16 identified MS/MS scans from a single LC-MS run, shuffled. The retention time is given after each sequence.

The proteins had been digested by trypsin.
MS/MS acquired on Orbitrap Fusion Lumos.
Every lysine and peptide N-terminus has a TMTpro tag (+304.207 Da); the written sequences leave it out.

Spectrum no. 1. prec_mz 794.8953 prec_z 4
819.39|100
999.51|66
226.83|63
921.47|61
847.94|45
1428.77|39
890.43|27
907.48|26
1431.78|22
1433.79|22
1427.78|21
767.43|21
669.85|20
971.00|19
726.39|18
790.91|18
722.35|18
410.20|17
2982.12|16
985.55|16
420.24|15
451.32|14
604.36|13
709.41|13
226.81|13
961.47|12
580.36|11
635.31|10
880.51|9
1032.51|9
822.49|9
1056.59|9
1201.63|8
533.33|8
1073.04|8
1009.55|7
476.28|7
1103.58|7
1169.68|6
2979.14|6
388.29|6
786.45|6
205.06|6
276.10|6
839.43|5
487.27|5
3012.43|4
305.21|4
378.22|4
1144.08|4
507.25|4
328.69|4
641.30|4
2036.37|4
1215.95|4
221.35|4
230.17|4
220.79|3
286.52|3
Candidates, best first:
1. GNPTVEAEVHLEGGFVGM(ox)AAAPSGASTGSR (0.99)
Annotation: internal GM(ox) = 205.06, internal GM(ox)A = 276.10, tag ion = 305.21, y9^2+ = 410.20, b2 = 476.28, y5 = 507.25, y7 = 635.31, b10^2+ = 669.85, y8 = 722.35, b11^2+ = 726.39, b12^2+ = 790.91, y9 = 819.39, b14-NH3^2+ = 839.43, b14^2+ = 847.94, y10 = 890.43, b15^2+ = 921.47, y11 = 961.47, b16^2+ = 971.00, b17^2+ = 999.51, y12 = 1032.51, b18^2+ = 1073.04, b9 = 1201.63
Likely also present: DLAYIEEK, charge 2, m/z 794.96; its peaks: y1 = 451.32, b2 = 533.33, y2 = 580.36, b3 = 604.36, y3 = 709.41, b4 = 767.43, y4 = 822.49, b5 = 880.51, y5 = 985.55, b6 = 1009.55, y6 = 1056.59, y7 = 1169.68
RT (min): 66.3

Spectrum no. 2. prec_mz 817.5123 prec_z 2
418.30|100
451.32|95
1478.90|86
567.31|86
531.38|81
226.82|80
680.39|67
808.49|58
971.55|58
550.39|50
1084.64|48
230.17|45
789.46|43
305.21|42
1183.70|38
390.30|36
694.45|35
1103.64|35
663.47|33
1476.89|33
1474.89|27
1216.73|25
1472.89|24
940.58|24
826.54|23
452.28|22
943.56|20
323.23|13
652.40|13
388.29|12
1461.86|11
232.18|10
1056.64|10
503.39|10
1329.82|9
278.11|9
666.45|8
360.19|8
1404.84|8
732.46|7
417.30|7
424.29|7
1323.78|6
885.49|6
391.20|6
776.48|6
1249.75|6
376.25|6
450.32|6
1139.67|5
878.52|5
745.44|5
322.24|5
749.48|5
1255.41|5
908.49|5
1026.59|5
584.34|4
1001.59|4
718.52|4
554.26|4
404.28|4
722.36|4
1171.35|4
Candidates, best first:
1. LLYNYLVK (0.99)
Annotation: internal YN = 278.11, tag ion = 305.21, a1 = 390.30, internal LYN = 391.20, b1 = 418.30, y1 = 451.32, a2 = 503.39, b2 = 531.38, y2 = 550.39, internal LYNY = 554.26, y3 = 663.47, a3 = 666.45, b3 = 694.45, b4 = 808.49, y4 = 826.54, y5 = 940.58, a5 = 943.56, b5 = 971.55, a6 = 1056.64, b6 = 1084.64, y6 = 1103.64, b7 = 1183.70, y7 = 1216.73
RT (min): 85.9

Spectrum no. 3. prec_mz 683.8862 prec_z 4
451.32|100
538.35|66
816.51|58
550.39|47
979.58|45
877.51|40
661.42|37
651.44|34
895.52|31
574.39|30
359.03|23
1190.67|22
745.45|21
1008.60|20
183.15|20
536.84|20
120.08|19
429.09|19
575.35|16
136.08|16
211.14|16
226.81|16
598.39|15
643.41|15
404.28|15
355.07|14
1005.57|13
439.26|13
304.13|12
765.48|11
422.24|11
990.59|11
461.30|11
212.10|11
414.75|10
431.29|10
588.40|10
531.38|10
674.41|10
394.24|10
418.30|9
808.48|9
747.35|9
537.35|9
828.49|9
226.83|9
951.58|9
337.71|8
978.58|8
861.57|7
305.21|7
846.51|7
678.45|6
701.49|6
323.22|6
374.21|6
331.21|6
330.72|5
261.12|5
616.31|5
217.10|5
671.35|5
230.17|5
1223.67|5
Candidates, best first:
1. VGLSFSLPIYQGGMVNSQVK (0.99)
Annotation: imm F = 120.08, imm Y = 136.08, tag ion = 305.21, y3-NH3^2+ = 331.21, internal PIY = 374.21, b1 = 404.28, y1 = 451.32, b2 = 461.30, y2 = 550.39, b3 = 574.39, internal PIYQGG = 616.31, b4-H2O = 643.41, b4 = 661.42, y3 = 678.45, y4 = 765.48, b5 = 808.48, b6-H2O = 877.51, b6 = 895.52, y6 = 978.58, b7-H2O = 990.59, b7 = 1008.60, y9 = 1223.67
Likely also present: LLGLDYPGGPLLSK, charge 3, m/z 684.42; its peaks: b2 = 531.38, y2 = 538.35, b3 = 588.40, y3 = 651.44, b4 = 701.49, b5 = 816.51, y5 = 861.57, b6 = 979.58, b9 = 1190.67
RT (min): 88.6

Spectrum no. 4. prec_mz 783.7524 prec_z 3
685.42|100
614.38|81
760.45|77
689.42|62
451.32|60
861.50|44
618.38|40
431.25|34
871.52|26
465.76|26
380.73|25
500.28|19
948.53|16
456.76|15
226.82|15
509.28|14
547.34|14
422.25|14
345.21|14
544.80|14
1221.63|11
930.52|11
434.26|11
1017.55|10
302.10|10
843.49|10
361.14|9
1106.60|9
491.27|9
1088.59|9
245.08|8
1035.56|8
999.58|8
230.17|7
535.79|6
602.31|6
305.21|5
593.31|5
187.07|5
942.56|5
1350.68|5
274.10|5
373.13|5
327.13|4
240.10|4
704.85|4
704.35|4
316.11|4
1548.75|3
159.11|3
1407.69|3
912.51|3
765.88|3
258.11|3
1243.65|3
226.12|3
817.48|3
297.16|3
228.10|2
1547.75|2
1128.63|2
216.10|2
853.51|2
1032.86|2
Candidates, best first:
1. ELAAATSSADEGASVAYK (0.99)
Annotation: internal AD = 187.07, internal GAS = 216.10, internal EGA-H2O = 240.10, internal DE = 245.08, internal EGA = 258.11, internal SAD = 274.10, internal DEG = 302.10, tag ion = 305.21, internal ADE = 316.11, internal SSAD = 361.14, internal ADEG = 373.13, b1 = 434.26, y1 = 451.32, b2 = 547.34, y2 = 614.38, b3 = 618.38, y3 = 685.42, b4 = 689.42, b5 = 760.45, b6-H2O = 843.49, y5-H2O = 853.51, b6 = 861.50, y5 = 871.52, b7-H2O = 930.52, y6 = 942.56, b7 = 948.53, y7 = 999.58, b8-H2O = 1017.55, b8 = 1035.56, b9-H2O = 1088.59, b9 = 1106.60, y8 = 1128.63, b10 = 1221.63, y9 = 1243.65, b11 = 1350.68, b12 = 1407.69, b14-H2O = 1547.75, b14-H2O M+1 = 1548.75
RT (min): 61.4

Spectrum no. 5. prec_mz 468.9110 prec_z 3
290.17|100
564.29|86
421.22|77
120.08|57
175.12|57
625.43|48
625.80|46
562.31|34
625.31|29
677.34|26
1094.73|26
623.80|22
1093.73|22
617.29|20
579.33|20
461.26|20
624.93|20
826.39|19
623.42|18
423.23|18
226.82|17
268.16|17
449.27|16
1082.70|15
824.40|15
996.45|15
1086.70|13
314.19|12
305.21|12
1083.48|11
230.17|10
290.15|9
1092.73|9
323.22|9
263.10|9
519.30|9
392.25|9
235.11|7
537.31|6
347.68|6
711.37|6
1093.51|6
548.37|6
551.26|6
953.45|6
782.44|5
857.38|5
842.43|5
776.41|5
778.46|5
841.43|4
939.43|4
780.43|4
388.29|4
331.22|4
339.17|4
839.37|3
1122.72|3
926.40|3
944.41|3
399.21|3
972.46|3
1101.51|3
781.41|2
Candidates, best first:
1. SGDFDTFRR (0.99)
Annotation: imm F = 120.08, y1 = 175.12, internal DF-CO = 235.11, internal DF = 263.10, y4^2+ = 290.17, tag ion = 305.21, y2-NH3 = 314.19, y2 = 331.22, y5-NH3^2+ = 339.17, y5^2+ = 347.68, b1 = 392.25, y6^2+ = 421.22, b2 = 449.27, y3-NH3 = 461.26, y4-NH3 = 562.31, b3 = 564.29, y4 = 579.33, y5-NH3 = 677.34, b4 = 711.37, y6-NH3 = 824.40, b5 = 826.39, y6 = 841.43, y7-NH3 = 939.43, y8-NH3 = 996.45
RT (min): 45.2

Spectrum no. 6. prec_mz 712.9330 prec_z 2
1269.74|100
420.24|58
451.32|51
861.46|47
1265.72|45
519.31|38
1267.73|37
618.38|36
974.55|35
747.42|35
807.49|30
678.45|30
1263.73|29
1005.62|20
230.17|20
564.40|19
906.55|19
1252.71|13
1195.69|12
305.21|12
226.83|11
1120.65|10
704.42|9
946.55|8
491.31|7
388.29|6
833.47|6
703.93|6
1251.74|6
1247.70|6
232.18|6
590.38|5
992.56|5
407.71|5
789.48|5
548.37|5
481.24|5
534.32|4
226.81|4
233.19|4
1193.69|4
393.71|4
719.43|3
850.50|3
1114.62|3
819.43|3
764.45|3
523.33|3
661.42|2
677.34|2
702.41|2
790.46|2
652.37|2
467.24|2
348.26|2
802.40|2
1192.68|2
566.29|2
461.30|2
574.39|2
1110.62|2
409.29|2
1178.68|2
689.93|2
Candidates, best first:
1. DVVENIK (0.99)
Annotation: tag ion = 305.21, b1 = 420.24, y1 = 451.32, a2 = 491.31, b2 = 519.31, y2 = 564.40, a3 = 590.38, b3 = 618.38, y3-NH3 = 661.42, y3 = 678.45, prec-H2O^2+ = 703.93, prec-NH3^2+ = 704.42, a4 = 719.43, b4 = 747.42, y4-H2O = 789.48, y4-NH3 = 790.46, y4 = 807.49, a5 = 833.47, b5 = 861.46, y5 = 906.55, a6 = 946.55, b6 = 974.55, y6 = 1005.62
RT (min): 57.0

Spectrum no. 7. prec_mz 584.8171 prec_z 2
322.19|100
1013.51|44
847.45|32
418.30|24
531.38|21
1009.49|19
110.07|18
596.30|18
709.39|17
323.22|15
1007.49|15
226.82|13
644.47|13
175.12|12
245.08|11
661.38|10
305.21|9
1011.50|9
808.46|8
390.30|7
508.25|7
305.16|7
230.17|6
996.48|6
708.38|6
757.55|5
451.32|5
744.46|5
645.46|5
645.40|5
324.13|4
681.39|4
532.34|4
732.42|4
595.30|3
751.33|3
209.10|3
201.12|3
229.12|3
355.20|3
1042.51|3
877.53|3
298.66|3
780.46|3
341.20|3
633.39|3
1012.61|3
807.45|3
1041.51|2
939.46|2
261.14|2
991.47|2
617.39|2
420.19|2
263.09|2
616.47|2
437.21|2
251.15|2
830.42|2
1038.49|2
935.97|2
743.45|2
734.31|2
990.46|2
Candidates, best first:
1. LNEADFR (0.99)
Annotation: y1 = 175.12, y2-NH3 = 305.16, tag ion = 305.21, y2 = 322.19, a1 = 390.30, b1 = 418.30, y3-NH3 = 420.19, y3 = 437.21, y4 = 508.25, b2 = 532.34, a3 = 633.39, b3 = 661.38, b4 = 732.42, y6-NH3 = 734.31, y6 = 751.33, b5-NH3 = 830.42, b5 = 847.45
RT (min): 53.6

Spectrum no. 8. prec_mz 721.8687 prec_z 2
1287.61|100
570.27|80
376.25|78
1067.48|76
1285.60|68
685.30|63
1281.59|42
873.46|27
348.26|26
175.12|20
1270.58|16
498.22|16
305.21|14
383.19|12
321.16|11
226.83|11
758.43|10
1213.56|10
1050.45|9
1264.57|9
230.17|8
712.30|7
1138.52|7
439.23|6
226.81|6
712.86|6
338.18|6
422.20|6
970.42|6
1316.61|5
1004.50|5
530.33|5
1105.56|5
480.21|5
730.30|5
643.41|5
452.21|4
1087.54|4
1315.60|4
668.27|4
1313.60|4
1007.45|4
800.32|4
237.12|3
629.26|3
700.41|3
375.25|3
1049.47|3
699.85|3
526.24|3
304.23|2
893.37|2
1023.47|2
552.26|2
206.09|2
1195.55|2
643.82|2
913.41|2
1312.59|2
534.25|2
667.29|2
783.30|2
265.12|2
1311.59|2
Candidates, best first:
1. APGLDDMTYR (0.99)
Annotation: y1 = 175.12, internal TY-CO = 237.12, internal TY = 265.12, tag ion = 305.21, y2-NH3 = 321.16, y2 = 338.18, a1 = 348.26, b1 = 376.25, internal PGLD = 383.19, y3-NH3 = 422.20, y3 = 439.23, internal PGLDD = 498.22, b3 = 530.33, y9^2+ = 534.25, y4-H2O = 552.26, y4 = 570.27, internal PGLDDM = 629.26, b4 = 643.41, y5-H2O = 667.29, y5-NH3 = 668.27, y5 = 685.30, prec-H2O^2+ = 712.86, b5 = 758.43, y6-NH3 = 783.30, y6 = 800.32, b6 = 873.46, y7 = 913.41, y8 = 970.42, b7 = 1004.50, y9-H2O = 1049.47, y9-NH3 = 1050.45, y9 = 1067.48, b8-H2O = 1087.54, b8 = 1105.56
RT (min): 57.5

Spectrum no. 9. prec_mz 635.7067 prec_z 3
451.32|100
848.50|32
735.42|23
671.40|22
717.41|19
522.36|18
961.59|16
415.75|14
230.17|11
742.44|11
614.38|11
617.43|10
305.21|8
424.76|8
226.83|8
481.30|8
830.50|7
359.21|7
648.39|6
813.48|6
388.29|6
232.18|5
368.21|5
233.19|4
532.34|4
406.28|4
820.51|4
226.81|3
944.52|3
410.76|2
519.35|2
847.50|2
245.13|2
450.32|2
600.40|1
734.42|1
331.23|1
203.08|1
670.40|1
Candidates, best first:
1. TLESILMAAGYK (0.99)
Annotation: internal MA = 203.08, internal LM = 245.13, tag ion = 305.21, y1 = 451.32, b2 = 519.35, y2 = 614.38, b3 = 648.39, y3 = 671.40, b4-H2O = 717.41, b4 = 735.42, y4 = 742.44, y5 = 813.48, a5 = 820.51, b5-H2O = 830.50, b5 = 848.50, y6 = 944.52, b6 = 961.59
RT (min): 89.5

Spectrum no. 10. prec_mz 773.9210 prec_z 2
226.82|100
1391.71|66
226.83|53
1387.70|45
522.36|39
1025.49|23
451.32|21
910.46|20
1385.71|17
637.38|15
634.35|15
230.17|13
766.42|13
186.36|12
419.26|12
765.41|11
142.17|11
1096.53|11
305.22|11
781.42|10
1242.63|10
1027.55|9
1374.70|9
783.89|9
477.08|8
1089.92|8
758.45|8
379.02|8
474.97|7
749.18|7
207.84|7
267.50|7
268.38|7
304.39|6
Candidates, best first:
1. NTNFEDAK (0.99)
Annotation: tag ion = 305.22, b1 = 419.26, y1 = 451.32, y2 = 522.36, b3 = 634.35, y3 = 637.38, prec-NH3^2+ = 765.41, y4 = 766.42, b4 = 781.42, b5 = 910.46, b6 = 1025.49, y6 = 1027.55, b7 = 1096.53
RT (min): 47.4

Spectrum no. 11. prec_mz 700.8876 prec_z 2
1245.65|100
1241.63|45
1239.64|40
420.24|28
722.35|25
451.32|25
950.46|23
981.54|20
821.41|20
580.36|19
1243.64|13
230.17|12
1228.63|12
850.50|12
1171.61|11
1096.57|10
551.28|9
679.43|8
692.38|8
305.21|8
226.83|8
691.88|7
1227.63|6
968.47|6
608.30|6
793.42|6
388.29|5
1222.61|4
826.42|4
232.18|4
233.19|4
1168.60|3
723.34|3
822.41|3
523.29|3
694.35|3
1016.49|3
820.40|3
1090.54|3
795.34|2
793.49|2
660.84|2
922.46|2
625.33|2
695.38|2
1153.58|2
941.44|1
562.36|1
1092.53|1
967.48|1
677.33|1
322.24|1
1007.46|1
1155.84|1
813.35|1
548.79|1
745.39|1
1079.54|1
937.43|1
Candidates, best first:
1. DMGNVEK (0.99)
Annotation: tag ion = 305.21, b1 = 420.24, y1 = 451.32, a2 = 523.29, b2 = 551.28, y2-H2O = 562.36, y2 = 580.36, b3 = 608.30, y3 = 679.43, prec-H2O^2+ = 691.88, prec-NH3^2+ = 692.38, a4 = 694.35, b4 = 722.35, a5 = 793.42, b5 = 821.41, y5 = 850.50, a6 = 922.46, b6 = 950.46, y6 = 981.54
RT (min): 46.0

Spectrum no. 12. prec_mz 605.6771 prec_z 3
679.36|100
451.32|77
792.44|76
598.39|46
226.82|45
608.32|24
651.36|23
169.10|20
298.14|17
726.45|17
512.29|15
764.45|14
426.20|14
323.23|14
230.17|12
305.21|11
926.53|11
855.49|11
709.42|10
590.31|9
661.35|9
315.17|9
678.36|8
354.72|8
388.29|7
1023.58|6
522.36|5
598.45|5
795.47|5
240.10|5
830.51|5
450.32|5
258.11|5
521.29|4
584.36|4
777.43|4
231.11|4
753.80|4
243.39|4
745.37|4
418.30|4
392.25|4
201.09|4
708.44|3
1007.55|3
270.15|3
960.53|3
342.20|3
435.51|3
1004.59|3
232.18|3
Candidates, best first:
1. SESAIPAEQFK (0.99)
Annotation: internal PA = 169.10, internal AE = 201.09, internal EQ-H2O = 240.10, internal EQ = 258.11, internal PAE = 298.14, tag ion = 305.21, b1 = 392.25, internal PAEQ = 426.20, y1 = 451.32, y6^2+ = 512.29, b2 = 521.29, b3-H2O = 590.31, y2 = 598.39, b3 = 608.32, a4 = 651.36, b4-H2O = 661.35, b4 = 679.36, y3-H2O = 708.44, y3-NH3 = 709.42, y3 = 726.45, a5 = 764.45, b5 = 792.44, y4 = 855.49, y5 = 926.53, b7 = 960.53, y6 = 1023.58
RT (min): 61.0

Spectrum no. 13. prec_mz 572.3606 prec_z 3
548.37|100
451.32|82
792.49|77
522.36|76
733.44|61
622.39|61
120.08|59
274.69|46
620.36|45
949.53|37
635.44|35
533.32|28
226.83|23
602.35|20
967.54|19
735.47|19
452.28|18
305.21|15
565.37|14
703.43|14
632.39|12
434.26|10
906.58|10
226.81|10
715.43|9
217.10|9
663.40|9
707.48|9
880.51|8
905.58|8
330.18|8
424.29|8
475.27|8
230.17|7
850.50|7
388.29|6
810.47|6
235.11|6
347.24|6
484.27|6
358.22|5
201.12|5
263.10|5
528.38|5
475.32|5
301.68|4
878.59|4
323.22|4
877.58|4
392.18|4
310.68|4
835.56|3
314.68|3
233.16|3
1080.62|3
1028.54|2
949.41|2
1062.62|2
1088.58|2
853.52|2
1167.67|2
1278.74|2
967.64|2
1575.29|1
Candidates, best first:
1. EVSLFSILAK (0.99)
Annotation: imm F = 120.08, internal SL = 201.12, internal FS-H2O = 217.10, internal FS = 235.11, tag ion = 305.21, b1 = 434.26, y1 = 451.32, y2 = 522.36, b2 = 533.32, b3-H2O = 602.35, b3 = 620.36, y3 = 635.44, b4-H2O = 715.43, b4 = 733.44, y5 = 835.56, b5 = 880.51, b6-H2O = 949.53, b6 = 967.54, b7-H2O = 1062.62, b7 = 1080.62
RT (min): 90.9

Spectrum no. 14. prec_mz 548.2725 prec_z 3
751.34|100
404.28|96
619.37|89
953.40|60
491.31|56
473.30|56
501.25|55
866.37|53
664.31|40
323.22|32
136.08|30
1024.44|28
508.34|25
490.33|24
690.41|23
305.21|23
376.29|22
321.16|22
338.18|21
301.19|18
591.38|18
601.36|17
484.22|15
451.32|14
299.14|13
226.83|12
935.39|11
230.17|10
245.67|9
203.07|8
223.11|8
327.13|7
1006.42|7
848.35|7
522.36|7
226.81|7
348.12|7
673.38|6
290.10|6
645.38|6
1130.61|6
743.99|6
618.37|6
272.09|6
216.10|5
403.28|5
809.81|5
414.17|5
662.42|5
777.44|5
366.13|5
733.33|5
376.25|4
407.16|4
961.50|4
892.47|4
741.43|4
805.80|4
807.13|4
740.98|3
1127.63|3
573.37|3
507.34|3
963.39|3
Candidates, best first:
1. VSQASDSYYYR (0.99)
Annotation: imm Y = 136.08, internal SD = 203.07, internal SQ = 216.10, internal SDS-H2O = 272.09, internal SDS = 290.10, internal YY-CO = 299.14, tag ion = 305.21, y2-NH3 = 321.16, internal YY = 327.13, y2 = 338.18, internal DSY-H2O = 348.12, internal DSY = 366.13, a1 = 376.29, b1 = 404.28, internal SYY = 414.17, b2-H2O = 473.30, y3-NH3 = 484.22, b2 = 491.31, y3 = 501.25, a3 = 591.38, b3-H2O = 601.36, b3 = 619.37, a4 = 662.42, y4 = 664.31, b4-NH3 = 673.38, b4 = 690.41, y5-H2O = 733.33, y5 = 751.34, b5 = 777.44, y6-H2O = 848.35, y6 = 866.37, b6 = 892.47, y7-H2O = 935.39, y7 = 953.40, b7-H2O = 961.50, y8-H2O = 1006.42, y8 = 1024.44
RT (min): 47.2

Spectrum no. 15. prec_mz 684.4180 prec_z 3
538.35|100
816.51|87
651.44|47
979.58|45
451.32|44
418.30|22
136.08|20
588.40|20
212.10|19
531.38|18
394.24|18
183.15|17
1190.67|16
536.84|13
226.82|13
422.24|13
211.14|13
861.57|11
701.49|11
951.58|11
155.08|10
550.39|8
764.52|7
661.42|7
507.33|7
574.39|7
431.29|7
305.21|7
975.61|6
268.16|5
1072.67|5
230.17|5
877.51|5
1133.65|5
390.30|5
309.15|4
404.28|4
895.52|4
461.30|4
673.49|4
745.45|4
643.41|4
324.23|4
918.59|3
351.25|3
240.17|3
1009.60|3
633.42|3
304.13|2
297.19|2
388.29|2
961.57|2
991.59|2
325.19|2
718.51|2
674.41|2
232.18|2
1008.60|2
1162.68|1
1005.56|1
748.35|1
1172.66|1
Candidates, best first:
1. LLGLDYPGGPLLSK (0.99)
Annotation: imm Y = 136.08, internal PG = 155.08, internal PL-CO = 183.15, internal PL = 211.14, internal PGG = 212.10, internal GPL = 268.16, tag ion = 305.21, internal PGGP = 309.15, internal PLL = 324.23, internal GGPL = 325.19, a1 = 390.30, b1 = 418.30, internal PGGPL = 422.24, y5^2+ = 431.29, y1 = 451.32, b2 = 531.38, y8^2+ = 536.84, y2 = 538.35, b3 = 588.40, y3-H2O = 633.42, y3 = 651.44, a4 = 673.49, b4 = 701.49, y4 = 764.52, b5 = 816.51, y5 = 861.57, y6 = 918.59, a6 = 951.58, b6-H2O = 961.57, y7 = 975.61, b6 = 979.58, y8 = 1072.67, b8 = 1133.65, a9 = 1162.68, b9-H2O = 1172.66, b9 = 1190.67
RT (min): 88.5

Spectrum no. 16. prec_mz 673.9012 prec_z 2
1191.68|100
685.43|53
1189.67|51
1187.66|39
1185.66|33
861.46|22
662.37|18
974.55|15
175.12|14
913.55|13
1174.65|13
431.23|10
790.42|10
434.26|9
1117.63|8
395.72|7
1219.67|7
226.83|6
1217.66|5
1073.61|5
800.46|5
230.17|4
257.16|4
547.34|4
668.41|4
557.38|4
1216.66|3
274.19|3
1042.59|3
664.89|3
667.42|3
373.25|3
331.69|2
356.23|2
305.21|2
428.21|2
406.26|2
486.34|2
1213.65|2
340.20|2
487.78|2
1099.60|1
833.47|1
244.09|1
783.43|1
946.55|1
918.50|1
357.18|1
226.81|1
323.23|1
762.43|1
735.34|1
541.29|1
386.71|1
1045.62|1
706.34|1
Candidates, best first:
1. ELDQALVVR (0.99)
Annotation: y1 = 175.12, y2-NH3 = 257.16, y2 = 274.19, tag ion = 305.21, y3-NH3 = 356.23, internal LDQ = 357.18, y3 = 373.25, a1 = 406.26, internal LDQA = 428.21, b1 = 434.26, y4 = 486.34, b2 = 547.34, y5 = 557.38, b3 = 662.37, prec-H2O^2+ = 664.89, y6-NH3 = 668.41, y6 = 685.43, a4 = 762.43, y7-NH3 = 783.43, b4 = 790.42, y7 = 800.46, a5 = 833.47, b5 = 861.46, y8 = 913.55, a6 = 946.55, b6 = 974.55, a7 = 1045.62, b7 = 1073.61
RT (min): 63.5